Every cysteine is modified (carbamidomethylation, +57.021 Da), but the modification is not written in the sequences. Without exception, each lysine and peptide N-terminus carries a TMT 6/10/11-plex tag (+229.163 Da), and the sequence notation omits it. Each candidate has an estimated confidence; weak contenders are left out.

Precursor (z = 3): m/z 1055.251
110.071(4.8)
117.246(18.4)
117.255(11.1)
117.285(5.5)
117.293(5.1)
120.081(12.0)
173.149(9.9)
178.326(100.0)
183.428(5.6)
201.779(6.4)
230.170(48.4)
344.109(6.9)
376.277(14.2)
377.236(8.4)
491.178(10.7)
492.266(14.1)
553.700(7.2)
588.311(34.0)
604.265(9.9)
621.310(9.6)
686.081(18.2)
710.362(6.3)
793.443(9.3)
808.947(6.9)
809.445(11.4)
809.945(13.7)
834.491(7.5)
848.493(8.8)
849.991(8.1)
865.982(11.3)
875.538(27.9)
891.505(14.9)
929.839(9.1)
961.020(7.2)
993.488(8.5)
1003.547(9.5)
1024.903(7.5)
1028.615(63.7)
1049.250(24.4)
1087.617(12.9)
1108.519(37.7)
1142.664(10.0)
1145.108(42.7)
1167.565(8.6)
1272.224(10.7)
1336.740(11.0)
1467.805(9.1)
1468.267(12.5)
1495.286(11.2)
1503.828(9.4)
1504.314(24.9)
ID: FDECVLDKLGWVRPDLGELSK
Estimated probability: 99%
Mods: only the fixed ones
Chemical formula: C135[13C]12H234N31[15N]3O40S
Theoretical neutral mass: 3162.7356 Da
Matched intensity: 51%
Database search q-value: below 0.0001
From protein: NADH dehydrogenase [ubiquinone] 1 alpha subcomplex subunit 8 (NDUFA8, P51970)
Protein positions: 107-127
Neutral mass: 3162.731 Da
Identified fragments: immonium F (120.081), whole tag (230.170), y1 (376.277), b1 (377.236), b2 (492.266), b3 (621.310), y12^2 (793.443), b10-H2O^2 (809.445), b10-H2O^2 isotope (809.945), y13^2 (849.991), y6 (875.538), y20^3 (929.839), b12^2 (961.020), b6 (993.488), y14^2 (1028.615), precursor-H2O^3 (1049.250), y8 (1087.617), b7 (1108.519), y16^2 (1142.664), b15^2 (1145.108), y18^2 (1272.224), y19^2 (1336.740)

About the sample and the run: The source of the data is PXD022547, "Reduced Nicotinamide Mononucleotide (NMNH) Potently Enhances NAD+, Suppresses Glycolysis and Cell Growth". Sample origin: Homo sapiens. Recorded for this sample: material: cultured cells. Peptides were generated by digestion with trypsin. Acquisition: HCD on Orbitrap Fusion Lumos.